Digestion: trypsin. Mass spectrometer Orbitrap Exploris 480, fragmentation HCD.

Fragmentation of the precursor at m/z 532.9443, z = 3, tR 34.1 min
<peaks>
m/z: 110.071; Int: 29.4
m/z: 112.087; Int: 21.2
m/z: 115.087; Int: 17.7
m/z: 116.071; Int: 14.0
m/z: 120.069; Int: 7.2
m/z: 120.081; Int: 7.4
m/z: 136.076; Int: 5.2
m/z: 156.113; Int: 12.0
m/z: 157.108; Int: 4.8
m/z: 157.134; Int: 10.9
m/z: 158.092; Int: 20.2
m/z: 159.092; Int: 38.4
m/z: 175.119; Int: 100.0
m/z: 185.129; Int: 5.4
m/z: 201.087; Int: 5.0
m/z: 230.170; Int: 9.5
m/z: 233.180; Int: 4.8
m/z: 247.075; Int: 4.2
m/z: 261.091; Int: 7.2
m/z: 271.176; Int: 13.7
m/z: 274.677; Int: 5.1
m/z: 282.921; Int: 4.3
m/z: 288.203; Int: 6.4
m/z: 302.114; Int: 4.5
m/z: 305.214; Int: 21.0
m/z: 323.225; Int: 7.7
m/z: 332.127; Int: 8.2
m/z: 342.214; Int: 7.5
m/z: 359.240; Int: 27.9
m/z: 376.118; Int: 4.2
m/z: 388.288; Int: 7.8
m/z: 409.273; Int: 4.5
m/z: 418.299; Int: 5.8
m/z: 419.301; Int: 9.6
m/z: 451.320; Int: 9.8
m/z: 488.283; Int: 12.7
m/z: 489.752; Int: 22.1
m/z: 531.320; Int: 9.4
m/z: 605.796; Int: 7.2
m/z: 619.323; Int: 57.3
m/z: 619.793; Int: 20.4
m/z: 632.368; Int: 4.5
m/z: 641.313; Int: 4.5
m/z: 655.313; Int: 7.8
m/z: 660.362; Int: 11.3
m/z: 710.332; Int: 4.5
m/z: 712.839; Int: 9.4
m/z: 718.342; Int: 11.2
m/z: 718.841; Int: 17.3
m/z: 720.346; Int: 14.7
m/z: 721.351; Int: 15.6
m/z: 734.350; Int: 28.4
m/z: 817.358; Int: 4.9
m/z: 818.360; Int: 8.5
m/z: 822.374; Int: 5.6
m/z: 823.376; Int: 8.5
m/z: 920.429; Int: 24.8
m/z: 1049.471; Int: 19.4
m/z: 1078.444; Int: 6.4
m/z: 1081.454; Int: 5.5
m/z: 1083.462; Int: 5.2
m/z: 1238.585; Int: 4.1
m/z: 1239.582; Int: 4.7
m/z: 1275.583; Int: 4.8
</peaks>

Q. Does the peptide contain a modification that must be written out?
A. Yes, it has a TMTpro tag on the N-terminus.

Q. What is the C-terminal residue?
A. Arginine, written R.

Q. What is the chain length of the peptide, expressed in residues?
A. Residues: 10.

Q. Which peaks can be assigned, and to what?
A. 112.087 imm R-NH3, 157.108 y1-H2O, 157.134 int AL-CO, 158.092 y1-NH3, 159.092 imm W, 175.119 y1, 185.129 int AL, 201.087 int EA, 247.075 int DM, 261.091 int ME, 271.176 y2-NH3, 274.677 b2(2+), 288.203 y2, 302.114 int WD, 305.214 intact tag, 332.127 int MEA, 342.214 y3-NH3, 359.240 y3, 376.118 int DME, 488.283 y4, 489.752 b5(2+), 531.320 b2-NH3, 619.323 y5, 619.793 b7(2+), 655.313 b8(2+), 660.362 b3-NH3, 734.350 y6, 920.429 y7, 1049.471 y8, 1238.585 b7, 1239.582 b7 13C

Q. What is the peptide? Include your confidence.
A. [TMTpro]-SREWDMEALR - near certain, 99%